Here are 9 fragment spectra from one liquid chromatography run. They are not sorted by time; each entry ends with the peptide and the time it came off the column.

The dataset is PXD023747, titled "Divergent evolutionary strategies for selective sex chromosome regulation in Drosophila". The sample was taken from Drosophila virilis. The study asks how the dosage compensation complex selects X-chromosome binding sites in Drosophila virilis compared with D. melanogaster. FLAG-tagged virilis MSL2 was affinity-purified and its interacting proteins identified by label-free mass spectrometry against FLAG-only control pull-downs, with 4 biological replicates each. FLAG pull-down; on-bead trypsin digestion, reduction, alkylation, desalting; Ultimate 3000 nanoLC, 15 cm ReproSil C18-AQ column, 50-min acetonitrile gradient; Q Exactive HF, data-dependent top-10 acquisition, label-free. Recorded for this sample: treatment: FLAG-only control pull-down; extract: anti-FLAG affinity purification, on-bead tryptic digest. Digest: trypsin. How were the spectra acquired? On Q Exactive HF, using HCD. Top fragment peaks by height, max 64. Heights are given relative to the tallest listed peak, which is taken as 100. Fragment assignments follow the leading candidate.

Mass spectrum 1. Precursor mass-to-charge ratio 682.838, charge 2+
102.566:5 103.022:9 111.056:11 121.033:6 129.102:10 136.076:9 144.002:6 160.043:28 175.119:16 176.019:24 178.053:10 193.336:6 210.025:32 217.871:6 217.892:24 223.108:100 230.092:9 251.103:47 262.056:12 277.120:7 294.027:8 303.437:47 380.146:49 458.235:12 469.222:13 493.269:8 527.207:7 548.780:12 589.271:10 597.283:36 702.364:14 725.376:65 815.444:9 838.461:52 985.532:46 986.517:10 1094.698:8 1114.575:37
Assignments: y1+ = 175.119, y3+ = 469.222, y4+ = 597.283, y5+ = 725.376, y6+ = 838.461, y7+ = 985.532, y7++ = 493.269, y8+ = 1114.575, b2+ = 251.103, b3+ = 380.146, y8-H2O++ = 548.780, a2+ = 223.108, internal EF = 277.120, immonium Y = 136.076
Peptide candidates:
1) SYEFIKQYMR, 0.99
RT (min): 57.3

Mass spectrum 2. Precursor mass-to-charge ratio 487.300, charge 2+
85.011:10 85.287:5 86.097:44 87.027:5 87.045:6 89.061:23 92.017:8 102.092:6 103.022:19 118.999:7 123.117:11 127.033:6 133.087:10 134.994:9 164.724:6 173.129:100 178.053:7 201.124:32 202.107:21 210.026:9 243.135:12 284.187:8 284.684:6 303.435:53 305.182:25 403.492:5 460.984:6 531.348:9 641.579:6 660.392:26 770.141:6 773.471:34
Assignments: y3+ = 305.182, y5+ = 531.348, y6+ = 660.392, y7+ = 773.471, b2+ = 201.124, a2+ = 173.129, internal LE = 243.135, immonium L/I = 86.097
Peptide candidates:
1) SLLELISAK, 0.95
RT (min): 63.9

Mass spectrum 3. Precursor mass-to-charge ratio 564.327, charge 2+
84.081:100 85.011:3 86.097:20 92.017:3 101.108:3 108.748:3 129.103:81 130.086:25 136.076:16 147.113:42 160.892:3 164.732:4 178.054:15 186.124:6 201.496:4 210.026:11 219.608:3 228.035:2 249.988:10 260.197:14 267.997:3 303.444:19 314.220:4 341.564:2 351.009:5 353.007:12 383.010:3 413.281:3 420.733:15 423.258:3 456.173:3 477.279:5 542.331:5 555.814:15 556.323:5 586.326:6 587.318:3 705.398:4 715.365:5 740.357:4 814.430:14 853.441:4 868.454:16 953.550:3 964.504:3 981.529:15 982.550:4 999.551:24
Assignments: y1+ = 147.113, y2+ = 260.197, y3+ = 423.258, y4+ = 586.326, y5+ = 715.365, y6+ = 814.430, y8+ = 999.551, b2+ = 186.124, b3+ = 314.220, b4+ = 413.281, b5+ = 542.331, b6+ = 705.398, b7+ = 868.454, b8+ = 981.529, y1-H2O+ = 129.103, y1-NH3+ = 130.086, b8-NH3+ = 964.504, a1+ = 101.108, a8+ = 953.550, prec-NH3++ = 555.814, immonium K-NH3 = 84.081, immonium L/I = 86.097, immonium Y = 136.076
Peptide candidates:
1) KGKVEYYLK, 0.99
RT (min): 41.6

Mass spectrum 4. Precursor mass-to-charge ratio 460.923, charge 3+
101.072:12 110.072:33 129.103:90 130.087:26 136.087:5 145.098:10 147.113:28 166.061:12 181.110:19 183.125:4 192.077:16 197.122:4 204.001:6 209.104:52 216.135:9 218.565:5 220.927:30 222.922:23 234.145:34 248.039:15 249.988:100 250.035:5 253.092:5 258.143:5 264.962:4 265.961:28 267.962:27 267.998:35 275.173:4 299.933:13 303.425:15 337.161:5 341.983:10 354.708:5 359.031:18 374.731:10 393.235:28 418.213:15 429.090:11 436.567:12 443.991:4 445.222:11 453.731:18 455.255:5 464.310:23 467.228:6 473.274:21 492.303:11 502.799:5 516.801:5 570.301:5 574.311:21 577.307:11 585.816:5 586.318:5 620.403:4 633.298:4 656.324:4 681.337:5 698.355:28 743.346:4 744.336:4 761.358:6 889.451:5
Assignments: y1+ = 147.113, y2+ = 234.145, y5+ = 633.298, y6+ = 761.358, y7+ = 889.451, b3+ = 393.235, b3++ = 197.122, b4+ = 492.303, b5+ = 620.403, b6++ = 374.731, b8++ = 516.801, b9++ = 574.311, y1-H2O+ = 129.103, y1-NH3+ = 130.087, y2-H2O+ = 216.135, y6-H2O+ = 743.346, y6-NH3+ = 744.336, a4+ = 464.310, immonium Q = 101.072, immonium H = 110.072
Peptide candidates:
1) RVHVKQFHDSK, 0.99
RT (min): 21.4

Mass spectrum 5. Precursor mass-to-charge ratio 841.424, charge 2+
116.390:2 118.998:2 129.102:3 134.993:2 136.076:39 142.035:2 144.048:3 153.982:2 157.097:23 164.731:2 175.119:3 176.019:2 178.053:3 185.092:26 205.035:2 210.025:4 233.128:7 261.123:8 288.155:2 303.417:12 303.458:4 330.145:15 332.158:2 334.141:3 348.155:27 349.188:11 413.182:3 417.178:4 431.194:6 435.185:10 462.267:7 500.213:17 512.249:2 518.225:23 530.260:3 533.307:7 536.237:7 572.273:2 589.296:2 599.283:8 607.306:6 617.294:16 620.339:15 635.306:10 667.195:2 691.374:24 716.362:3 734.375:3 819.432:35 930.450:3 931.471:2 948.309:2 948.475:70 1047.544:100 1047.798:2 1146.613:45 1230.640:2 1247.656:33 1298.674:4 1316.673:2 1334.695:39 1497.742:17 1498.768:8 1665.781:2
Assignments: y1+ = 175.119, y3+ = 349.188, y4+ = 462.267, y5+ = 533.307, y6+ = 620.339, y7+ = 691.374, y8+ = 819.432, y9+ = 948.475, y10+ = 1047.544, y11+ = 1146.613, y12+ = 1247.656, y13+ = 1334.695, y14+ = 1497.742, b2+ = 185.092, b3+ = 348.155, b4+ = 435.185, b5+ = 536.237, b6+ = 635.306, b7+ = 734.375, y3-NH3+ = 332.158, y12-NH3+ = 1230.640, y13-H2O+ = 1316.673, b3-H2O+ = 330.145, b4-H2O+ = 417.178, b5-H2O+ = 518.225, b6-H2O+ = 617.294, b7-H2O+ = 716.362, a2+ = 157.097, a6+ = 607.306, internal PY-CO = 233.128, internal PY = 261.123, internal STV = 288.155, immonium Y = 136.076
Peptide candidates:
1) SPYSTVVEQASALSSR, 0.99
RT (min): 60.5

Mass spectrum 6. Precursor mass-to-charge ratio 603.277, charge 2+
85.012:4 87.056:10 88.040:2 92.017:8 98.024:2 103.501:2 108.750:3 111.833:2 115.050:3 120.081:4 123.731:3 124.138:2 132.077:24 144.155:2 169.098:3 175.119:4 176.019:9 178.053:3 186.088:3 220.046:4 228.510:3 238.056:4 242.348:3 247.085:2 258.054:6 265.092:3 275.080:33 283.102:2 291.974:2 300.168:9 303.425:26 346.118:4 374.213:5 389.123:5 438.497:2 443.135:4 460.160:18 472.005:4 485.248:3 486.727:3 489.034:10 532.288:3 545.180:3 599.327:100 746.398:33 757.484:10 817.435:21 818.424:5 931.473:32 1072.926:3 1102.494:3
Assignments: y1+ = 175.119, y4+ = 374.213, y6+ = 599.327, y6++ = 300.168, y7+ = 746.398, y8+ = 817.435, y9+ = 931.473, b2+ = 275.080, b3+ = 389.123, b4+ = 460.160, y5-NH3+ = 485.248, b2-NH3+ = 258.054, b4-NH3+ = 443.135, a1+ = 87.056, a2+ = 247.085, internal NA = 186.088, internal C[+57.0215]NA = 346.118, immonium F = 120.081
Peptide candidates:
1) NC[+57.0215]NAFPQGAAR, 0.99
RT (min): 44.1

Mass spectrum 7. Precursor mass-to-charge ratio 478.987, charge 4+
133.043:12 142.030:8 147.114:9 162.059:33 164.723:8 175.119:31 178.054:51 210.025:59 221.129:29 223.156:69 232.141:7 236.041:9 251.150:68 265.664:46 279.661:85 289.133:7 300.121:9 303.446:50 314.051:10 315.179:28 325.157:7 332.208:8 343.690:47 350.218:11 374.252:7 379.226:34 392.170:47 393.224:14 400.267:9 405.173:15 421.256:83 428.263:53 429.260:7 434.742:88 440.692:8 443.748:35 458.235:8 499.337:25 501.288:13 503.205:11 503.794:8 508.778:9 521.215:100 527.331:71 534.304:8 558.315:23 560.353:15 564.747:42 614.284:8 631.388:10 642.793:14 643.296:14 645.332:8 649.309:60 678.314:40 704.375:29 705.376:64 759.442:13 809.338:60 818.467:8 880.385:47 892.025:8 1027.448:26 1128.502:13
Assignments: y1+ = 175.119, y2+ = 232.141, y3+ = 392.170, y4+ = 521.215, y5+ = 649.309, y5++ = 325.157, y6+ = 809.338, y6++ = 405.173, y7+ = 880.385, y7++ = 440.692, y8+ = 1027.448, y9+ = 1128.502, y9++ = 564.747, y10++ = 614.284, y11++ = 642.793, y12++ = 678.314, b2+ = 251.150, b3+ = 350.218, b4+ = 421.256, b5+ = 558.315, b5++ = 279.661, b6++ = 315.179, b7++ = 343.690, b8++ = 393.224, b9++ = 443.748, y4-H2O+ = 503.205, b3-H2O+ = 332.208, b9-H2O++ = 434.742, a2+ = 223.156, internal C[+57.0215]K = 289.133, immonium C(cam) = 133.043, y11++ M+1 = 643.296
Peptide candidates:
1) HLVAHAGVTFAC[+57.0215]KEC[+57.0215]GR, 0.99
RT (min): 45.3

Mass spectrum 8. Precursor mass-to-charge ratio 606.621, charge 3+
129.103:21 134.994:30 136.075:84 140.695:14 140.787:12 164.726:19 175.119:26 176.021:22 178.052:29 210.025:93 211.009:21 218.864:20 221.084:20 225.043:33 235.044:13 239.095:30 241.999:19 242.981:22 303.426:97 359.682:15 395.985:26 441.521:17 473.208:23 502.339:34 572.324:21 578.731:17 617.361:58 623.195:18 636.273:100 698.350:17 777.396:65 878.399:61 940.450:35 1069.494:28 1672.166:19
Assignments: y1+ = 175.119, y4+ = 502.339, y5+ = 617.361, y6+ = 777.396, y7+ = 940.450, y8+ = 1069.494, b4+ = 473.208, b5+ = 636.273, b7+ = 878.399, immonium Y = 136.075
Peptide candidates:
1) SRNDYIEYC[+57.0215]DTLIR, 0.99
RT (min): 56.5

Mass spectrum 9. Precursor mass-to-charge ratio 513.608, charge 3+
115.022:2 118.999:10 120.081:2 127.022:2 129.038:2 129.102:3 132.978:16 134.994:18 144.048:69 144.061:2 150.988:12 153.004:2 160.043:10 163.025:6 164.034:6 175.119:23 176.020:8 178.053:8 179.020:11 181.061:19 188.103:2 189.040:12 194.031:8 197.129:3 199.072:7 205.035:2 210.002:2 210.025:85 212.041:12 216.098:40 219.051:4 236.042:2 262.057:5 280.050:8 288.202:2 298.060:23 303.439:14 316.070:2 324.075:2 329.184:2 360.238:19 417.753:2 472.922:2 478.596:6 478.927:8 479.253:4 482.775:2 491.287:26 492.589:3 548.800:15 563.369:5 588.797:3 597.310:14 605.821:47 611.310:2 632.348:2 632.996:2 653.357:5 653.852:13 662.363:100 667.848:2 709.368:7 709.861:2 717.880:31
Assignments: y1+ = 175.119, y2+ = 288.202, y4+ = 563.369, y5++ = 360.238, y6++ = 417.753, y7++ = 491.287, y8++ = 548.800, y9++ = 605.821, y10++ = 662.363, b2+ = 216.098, b3+ = 329.184, y7-NH3++ = 482.775, y9-NH3++ = 597.310, y10-H2O++ = 653.357, y10-NH3++ = 653.852, y11-NH3++ = 717.880, b2-NH3+ = 199.072, a2+ = 188.103, immonium F = 120.081
Peptide candidates:
1) SQLNDFDRFKLR, 0.99
RT (min): 55.1